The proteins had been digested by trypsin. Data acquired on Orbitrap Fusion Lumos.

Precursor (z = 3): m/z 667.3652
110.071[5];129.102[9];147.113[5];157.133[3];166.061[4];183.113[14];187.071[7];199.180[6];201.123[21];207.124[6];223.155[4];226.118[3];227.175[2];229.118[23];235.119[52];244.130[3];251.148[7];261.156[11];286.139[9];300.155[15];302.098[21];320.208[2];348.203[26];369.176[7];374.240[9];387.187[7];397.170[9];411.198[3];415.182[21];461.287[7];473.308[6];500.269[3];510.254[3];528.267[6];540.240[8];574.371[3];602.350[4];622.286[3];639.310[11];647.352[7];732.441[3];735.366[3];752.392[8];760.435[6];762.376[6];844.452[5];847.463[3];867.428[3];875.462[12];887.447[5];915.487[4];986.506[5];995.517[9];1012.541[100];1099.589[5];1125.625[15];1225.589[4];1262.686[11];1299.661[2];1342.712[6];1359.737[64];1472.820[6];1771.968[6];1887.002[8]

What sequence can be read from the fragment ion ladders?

Precursor m/z 667.3652 at 3+ works out to 1999.074 Da neutral mass.

The y series is read from the C-terminus and starts from water plus a proton (19.018):
y1 147.113: +128.095 = K
y2 261.156: +114.043 = N
y3 374.240: +113.084 = L/I
y4 473.308: +99.068 = V
y5 602.350: +129.042 = E
y7 844.452: +242.102 = a gap, perhaps N + Q
y8 915.487: +71.035 = A
y9 1012.541: +97.054 = P
y10 1125.625: +113.084 = L/I
y11 1262.686: +137.061 = H
y12 1359.737: +97.051 = P
y13 1472.820: +113.083 = L/I
y ion 1771.968: +299.148 = a gap, perhaps L/I + W
y ion 1887.002: +115.034 = D
From the last y ion to the whole peptide (MH+): 113.08 = L/I

We read the b series from the N-terminus, starting from a proton (1.007):
b2 229.118: +228.111 = a gap, perhaps D + L/I, or E + V, or M + P
b3 286.139: +57.021 = G
b4 415.182: +129.043 = E
b5 528.267: +113.085 = L/I
b ion 875.462: +347.195 = a stretch that the mass alone does not identify

Combined: LDGELLPHLPA[242.102 Da]EVLNK. These steps give only the mass of each gap. L stands for leucine or isoleucine, which have the same mass.

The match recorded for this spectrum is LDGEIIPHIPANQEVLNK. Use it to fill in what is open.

242.102 Da is NQ, whose residues add up to 242.102.
Calculated mass 1999.074 Da; observed 1999.074 Da.

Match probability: 99%
Assigned peaks: 147.113 y1; 261.156 y2; 374.240 y3; 473.308 y4; 602.350 y5; 844.452 y7; 915.487 y8; 1012.541 y9; 1125.625 y10; 1262.686 y11; 1359.737 y12; 1472.820 y13; 1771.968 y16; 1887.002 y17; 229.118 b2; 286.139 b3; 415.182 b4; 528.267 b5; 875.462 b8; 129.102 y1-H2O; 244.130 y2-NH3; 995.517 y9-NH3; 1342.712 y12-NH3; 397.170 b4-H2O; 510.254 b5-H2O; 201.123 a2; 387.187 a4; 500.269 a5; 847.463 a8; 187.071 internal-GE; 199.180 internal-II-CO; 207.124 internal-PH-CO; 223.155 internal-HI-CO; 227.175 internal-II; 235.119 internal-PH; 251.148 internal-HI; 300.155 internal-GEI; 302.098 internal-DGE; 348.203 internal-IPH; 411.198 internal-PANQ; 461.287 internal-IIPH; 540.240 internal-PANQE; 639.310 internal-PANQEV; 110.071 immonium H